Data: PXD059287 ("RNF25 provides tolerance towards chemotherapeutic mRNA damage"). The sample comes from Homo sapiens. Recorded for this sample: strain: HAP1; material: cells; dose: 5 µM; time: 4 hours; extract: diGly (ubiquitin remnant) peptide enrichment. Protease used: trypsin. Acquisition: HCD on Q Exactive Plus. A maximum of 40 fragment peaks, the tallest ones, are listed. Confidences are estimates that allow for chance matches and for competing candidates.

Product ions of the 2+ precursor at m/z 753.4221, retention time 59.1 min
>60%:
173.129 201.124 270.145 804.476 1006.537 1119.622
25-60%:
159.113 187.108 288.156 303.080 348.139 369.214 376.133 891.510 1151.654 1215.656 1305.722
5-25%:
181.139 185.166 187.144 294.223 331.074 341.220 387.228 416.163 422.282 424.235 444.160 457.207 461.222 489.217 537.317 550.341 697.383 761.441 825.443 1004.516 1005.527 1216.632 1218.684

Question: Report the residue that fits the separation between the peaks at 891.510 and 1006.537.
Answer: The peaks are 115.027 apart, matching aspartate (D) with residue mass 115.027.

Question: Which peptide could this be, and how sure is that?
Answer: SISVIDSPGILSGEK[Label:2H(4)]
Posterior probability: 99%

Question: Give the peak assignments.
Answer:
159.113 → internal SV-CO
173.129 → a_2
187.108 → internal SV
201.124 → b_2
270.145 → b_3-H2O
288.156 → b_3
369.214 → b_4-H2O
387.228 → b_4
424.235 → y_4
537.317 → y_5
804.476 → y_8
891.510 → y_9
1006.537 → y_10
1119.622 → y_11
1218.684 → y_12
1305.722 → y_13

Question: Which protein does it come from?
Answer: EH domain-containing protein 4 (EHD4, Q9H223), residues 151 to 165.